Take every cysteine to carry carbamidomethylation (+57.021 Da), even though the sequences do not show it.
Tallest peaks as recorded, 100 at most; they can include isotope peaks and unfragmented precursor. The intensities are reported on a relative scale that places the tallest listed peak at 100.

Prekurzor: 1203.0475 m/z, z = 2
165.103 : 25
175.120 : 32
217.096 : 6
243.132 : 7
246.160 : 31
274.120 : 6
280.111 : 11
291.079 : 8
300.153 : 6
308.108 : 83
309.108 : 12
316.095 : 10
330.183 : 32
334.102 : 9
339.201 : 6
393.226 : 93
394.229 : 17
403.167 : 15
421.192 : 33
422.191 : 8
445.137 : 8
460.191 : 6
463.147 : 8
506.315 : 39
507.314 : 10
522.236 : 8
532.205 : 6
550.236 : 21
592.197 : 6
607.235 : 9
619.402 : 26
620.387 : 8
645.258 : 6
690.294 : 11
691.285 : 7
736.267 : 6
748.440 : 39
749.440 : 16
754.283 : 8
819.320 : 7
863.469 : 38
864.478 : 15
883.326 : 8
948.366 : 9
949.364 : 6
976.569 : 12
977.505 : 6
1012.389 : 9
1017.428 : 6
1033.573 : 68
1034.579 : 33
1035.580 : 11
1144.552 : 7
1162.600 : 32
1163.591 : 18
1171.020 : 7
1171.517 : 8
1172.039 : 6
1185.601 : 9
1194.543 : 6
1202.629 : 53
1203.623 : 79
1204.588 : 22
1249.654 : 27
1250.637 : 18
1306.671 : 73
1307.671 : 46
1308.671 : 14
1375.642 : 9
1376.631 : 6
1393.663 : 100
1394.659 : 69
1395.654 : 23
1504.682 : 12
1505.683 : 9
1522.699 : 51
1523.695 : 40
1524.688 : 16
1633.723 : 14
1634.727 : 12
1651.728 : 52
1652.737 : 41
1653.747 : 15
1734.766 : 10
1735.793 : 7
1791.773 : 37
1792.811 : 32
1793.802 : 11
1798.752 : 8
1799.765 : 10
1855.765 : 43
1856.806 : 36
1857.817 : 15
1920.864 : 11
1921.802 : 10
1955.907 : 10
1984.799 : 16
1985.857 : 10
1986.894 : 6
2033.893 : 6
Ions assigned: [(393.226, "y3"), (308.108, "b2"), (1306.671, "y12"), (1033.573, "y9"), (1307.671, "y12 isotope"), (748.440, "y6"), (506.315, "y4"), (863.469, "y7"), (1034.579, "y9 isotope"), (421.192, "b3"), (175.120, "y1"), (246.160, "y2"), (1249.654, "y11"), (619.402, "y5"), (550.236, "b4"), (394.229, "y3 isotope"), (749.440, "y6 isotope"), (864.478, "y7 isotope"), (403.167, "internal-CLE"), (1308.671, "y12 2nd isotope"), (280.111, "a2"), (1035.580, "y9 2nd isotope"), (690.294, "b6-CH4SO"), (507.314, "y4 isotope"), (1012.389, "b8"), (883.326, "b7"), (460.191, "internal-CLEG"), (1194.543, "parent-NH3++")]
Call: FCLEGM[+15.9949]EESGSEGLDELIFAR (confidence 0.99)
Mods: oxidation on M6
Formula: C102H157N25O38S2
From protein: Cytosolic non-specific dipeptidase (CNDP2, Q96KP4)
Position in protein: 160-180
Organism: Homo sapiens
Order taken from the database: F1-C2, G5-E7, S11-E12, G13-L14

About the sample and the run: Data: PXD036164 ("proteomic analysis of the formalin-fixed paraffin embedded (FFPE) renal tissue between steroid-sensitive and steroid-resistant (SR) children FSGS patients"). The sample is from Homo sapiens. Recorded for this sample: material: kidney biopsy, formalin-fixed paraffin-embedded; clinical group: focal segmental glomerulosclerosis (children). Proteolysis was carried out with trypsin. Instrument: Q Exactive HF, HCD.